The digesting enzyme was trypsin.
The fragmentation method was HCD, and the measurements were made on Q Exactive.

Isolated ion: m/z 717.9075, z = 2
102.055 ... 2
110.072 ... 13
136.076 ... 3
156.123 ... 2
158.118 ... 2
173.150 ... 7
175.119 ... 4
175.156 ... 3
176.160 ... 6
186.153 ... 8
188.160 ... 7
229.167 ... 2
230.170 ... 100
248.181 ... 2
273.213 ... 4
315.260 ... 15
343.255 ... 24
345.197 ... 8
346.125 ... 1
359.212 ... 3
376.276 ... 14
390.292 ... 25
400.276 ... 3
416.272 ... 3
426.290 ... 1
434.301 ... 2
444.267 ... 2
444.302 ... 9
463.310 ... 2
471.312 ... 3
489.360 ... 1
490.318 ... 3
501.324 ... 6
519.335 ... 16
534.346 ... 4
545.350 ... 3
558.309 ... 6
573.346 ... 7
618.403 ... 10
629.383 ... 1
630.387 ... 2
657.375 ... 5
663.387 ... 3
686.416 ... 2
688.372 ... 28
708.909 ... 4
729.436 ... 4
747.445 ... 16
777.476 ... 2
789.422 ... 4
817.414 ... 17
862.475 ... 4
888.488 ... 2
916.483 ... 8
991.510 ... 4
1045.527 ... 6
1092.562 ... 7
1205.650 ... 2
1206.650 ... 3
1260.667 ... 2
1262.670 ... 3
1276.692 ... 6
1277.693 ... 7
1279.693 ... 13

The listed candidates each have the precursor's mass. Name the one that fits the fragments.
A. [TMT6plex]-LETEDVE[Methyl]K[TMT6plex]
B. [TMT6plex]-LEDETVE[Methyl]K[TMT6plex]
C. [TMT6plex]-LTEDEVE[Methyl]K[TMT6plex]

C
Matched b and y ions stand at 9 for A, 7 for B and 13 for C.

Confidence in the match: probable
Peaks accounted for:
102.055 imm E
230.170 intact tag
315.260 a1
343.255 b1
346.125 internal TED
376.276 y1
426.290 b2-H2O
444.302 b2
501.324 y2-H2O
519.335 y2
545.350 a3
573.346 b3
618.403 y3
688.372 b4
708.909 parent-H2O++
729.436 y4-H2O
747.445 y4
789.422 a5
817.414 b5
862.475 y5
888.488 a6
916.483 b6
991.510 y6
1092.562 y7